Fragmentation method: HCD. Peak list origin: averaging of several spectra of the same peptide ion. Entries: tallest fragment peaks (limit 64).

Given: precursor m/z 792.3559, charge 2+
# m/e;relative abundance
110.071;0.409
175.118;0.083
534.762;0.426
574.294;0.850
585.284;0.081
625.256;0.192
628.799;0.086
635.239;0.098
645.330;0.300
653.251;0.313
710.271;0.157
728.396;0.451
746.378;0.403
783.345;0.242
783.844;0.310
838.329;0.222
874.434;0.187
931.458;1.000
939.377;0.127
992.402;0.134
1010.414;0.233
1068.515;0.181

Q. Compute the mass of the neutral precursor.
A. Subtract 1.00728 from the m/z and multiply the result by 2: 1582.697 Da.

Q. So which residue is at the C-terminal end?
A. R = arginine.

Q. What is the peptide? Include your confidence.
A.
- Q(-17.03)SESTHGQTAPSTGGR [99%]

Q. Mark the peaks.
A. Imm-H = 110.071 | y1 = 175.118 | y11++ = 534.762 | y6 = 574.294 | y12++ = 585.284 | a6 = 625.256 | y13++ = 628.799 | b6-H2O = 635.239 | y7 = 645.330 | b6 = 653.251 | b7 = 710.271 | y8 = 746.378 | precursor-H2O++ = 783.345 | precursor-NH3++ = 783.844 | b8 = 838.329 | y9 = 874.434 | y10 = 931.458 | b9 = 939.377 | b10-H2O = 992.402 | b10 = 1010.414 | y11 = 1068.515

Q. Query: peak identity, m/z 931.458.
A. Peak m/z 931.458 -> y10: the last 10 residues (GQTAPSTGGR), charge 1+.

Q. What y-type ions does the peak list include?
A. y1, y6, y7, y8, y9, y10, y11, y12 and y13.

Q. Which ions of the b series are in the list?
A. b6, b7, b8, b9 and b10.